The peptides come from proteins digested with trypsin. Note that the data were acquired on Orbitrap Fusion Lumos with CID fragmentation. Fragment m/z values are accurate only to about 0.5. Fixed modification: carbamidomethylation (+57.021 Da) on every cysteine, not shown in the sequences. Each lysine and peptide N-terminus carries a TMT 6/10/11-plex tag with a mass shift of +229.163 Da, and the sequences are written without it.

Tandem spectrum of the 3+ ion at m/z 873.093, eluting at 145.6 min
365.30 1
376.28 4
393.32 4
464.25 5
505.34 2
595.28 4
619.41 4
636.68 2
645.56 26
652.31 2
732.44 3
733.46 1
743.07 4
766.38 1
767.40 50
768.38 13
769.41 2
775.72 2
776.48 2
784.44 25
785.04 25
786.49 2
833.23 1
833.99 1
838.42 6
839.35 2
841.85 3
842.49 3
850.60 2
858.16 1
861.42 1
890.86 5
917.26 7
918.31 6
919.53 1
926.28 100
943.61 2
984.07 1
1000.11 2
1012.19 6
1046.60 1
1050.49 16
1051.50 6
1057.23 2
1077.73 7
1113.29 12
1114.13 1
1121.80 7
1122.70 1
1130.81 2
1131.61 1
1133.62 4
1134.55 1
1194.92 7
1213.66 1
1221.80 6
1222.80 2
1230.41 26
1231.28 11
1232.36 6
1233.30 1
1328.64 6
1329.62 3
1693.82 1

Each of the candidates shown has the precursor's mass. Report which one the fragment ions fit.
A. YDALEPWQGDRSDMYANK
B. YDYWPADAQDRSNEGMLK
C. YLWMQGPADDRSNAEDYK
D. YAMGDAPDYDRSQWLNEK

Candidate D: YAMGDAPDYDRSQWLNEK. The b and y ions that match come to 10 for A, 4 for B, 6 for C and 31 for D.

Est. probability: 0.99
Annotated peaks:
376.28,y1
393.32,b1
464.25,b2
505.34,y2
595.28,b3
619.41,y3
645.56,y8^2
652.31,b4
732.44,y4
733.46,y4+i
767.40,b5
768.38,b5+i
784.44,y10^2
838.42,b6
839.35,b6+i
850.60,b13^2
926.28,y13^2
1012.19,y15^2
1050.49,b8
1051.50,b8+i
1057.23,b16^2
1077.73,y16^2
1113.29,y17^2
1121.80,b17^2
1133.62,y7
1134.55,y7+i
1328.64,b10
1329.62,b10+i